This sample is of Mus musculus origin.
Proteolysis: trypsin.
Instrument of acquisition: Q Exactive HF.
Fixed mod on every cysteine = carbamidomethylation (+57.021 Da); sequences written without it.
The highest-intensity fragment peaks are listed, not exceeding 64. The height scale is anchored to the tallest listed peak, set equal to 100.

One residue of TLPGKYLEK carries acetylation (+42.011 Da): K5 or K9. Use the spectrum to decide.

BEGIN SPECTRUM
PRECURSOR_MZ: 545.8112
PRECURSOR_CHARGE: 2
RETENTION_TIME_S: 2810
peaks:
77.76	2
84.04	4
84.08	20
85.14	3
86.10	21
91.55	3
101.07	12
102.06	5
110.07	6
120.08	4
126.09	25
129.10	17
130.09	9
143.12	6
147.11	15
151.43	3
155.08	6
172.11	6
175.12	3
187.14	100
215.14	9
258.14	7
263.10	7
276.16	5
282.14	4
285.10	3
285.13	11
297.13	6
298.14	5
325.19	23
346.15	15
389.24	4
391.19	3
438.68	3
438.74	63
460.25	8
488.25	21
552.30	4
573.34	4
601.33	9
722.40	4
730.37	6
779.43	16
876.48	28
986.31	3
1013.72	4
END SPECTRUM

It is on K5, making the peptide TLPGK[Acetyl]YLEK. The observation of y1 at 147.11, y2 at 276.16 and y3 at 389.24 is consistent with K5 and inconsistent with K9.

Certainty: secure
Ions assigned:
E-H2O immonium: 84.04
K-NH3 immonium: 84.08
L/I immonium: 86.10
E immonium: 102.06
K(ac)-NH3 immonium: 126.09
y1-H2O: 129.10
y1-NH3: 130.09
K(ac) immonium: 143.12
y1: 147.11
internal-PG: 155.08
a2: 187.14
b2: 215.14
y2-H2O: 258.14
y2: 276.16
internal-PGK[Acetyl]: 325.19
y3: 389.24
internal-GK[Acetyl]Y: 391.19
y7++: 438.74
internal-PGK[Acetyl]Y: 488.25
y4: 552.30
internal-PGK[Acetyl]YL: 601.33
y5: 722.40
internal-PGK[Acetyl]YLE: 730.37
y6: 779.43
y7: 876.48